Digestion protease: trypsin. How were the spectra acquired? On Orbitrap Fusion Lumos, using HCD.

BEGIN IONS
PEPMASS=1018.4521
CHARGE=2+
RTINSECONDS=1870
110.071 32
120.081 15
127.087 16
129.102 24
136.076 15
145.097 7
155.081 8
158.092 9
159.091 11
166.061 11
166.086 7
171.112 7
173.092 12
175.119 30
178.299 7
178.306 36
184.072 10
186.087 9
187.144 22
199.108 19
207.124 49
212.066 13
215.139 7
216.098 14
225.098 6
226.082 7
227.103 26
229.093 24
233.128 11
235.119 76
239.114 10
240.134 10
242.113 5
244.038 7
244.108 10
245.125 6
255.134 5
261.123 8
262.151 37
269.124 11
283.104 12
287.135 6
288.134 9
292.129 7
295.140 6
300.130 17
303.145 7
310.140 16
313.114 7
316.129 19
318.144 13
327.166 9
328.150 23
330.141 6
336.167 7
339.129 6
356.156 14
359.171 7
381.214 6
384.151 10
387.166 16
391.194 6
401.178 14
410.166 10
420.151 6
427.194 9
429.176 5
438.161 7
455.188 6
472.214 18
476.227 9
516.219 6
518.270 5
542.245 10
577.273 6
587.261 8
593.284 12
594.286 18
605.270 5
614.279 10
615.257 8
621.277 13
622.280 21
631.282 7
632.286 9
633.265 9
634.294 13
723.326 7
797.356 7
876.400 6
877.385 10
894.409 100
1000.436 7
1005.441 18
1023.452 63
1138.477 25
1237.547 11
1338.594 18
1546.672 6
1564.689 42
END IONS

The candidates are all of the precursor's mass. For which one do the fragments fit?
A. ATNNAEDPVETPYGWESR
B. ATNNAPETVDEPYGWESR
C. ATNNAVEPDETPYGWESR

B: ATNNAPETVDEPYGWESR.

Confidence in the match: very strong
Ions assigned: 175.119 -> y1 | 262.151 -> y2 | 391.194 -> y3 | 577.273 -> y4 | 634.294 -> y5 | 797.356 -> y6 | 894.409 -> y7 | 1023.452 -> y8 | 1138.477 -> y9 | 1237.547 -> y10 | 1338.594 -> y11 | 1564.689 -> y13 | 173.092 -> b2 | 287.135 -> b3 | 401.178 -> b4 | 472.214 -> b5 | 158.092 -> y1-NH3 | 245.125 -> y2-NH3 | 876.400 -> y7-H2O | 877.385 -> y7-NH3 | 1005.441 -> y8-H2O | 1546.672 -> y13-H2O | 155.081 -> b2-H2O | 269.124 -> b3-H2O | 384.151 -> b4-NH3 | 455.188 -> b5-NH3 | 145.097 -> a2 | 300.130 -> internal NNA | 310.140 -> internal PET-H2O | 318.144 -> internal PYG | 328.150 -> internal PET | 330.141 -> internal TNN | 542.245 -> internal PETVD | 633.265 -> internal PYGWE | 136.076 -> Y immonium | 159.091 -> W immonium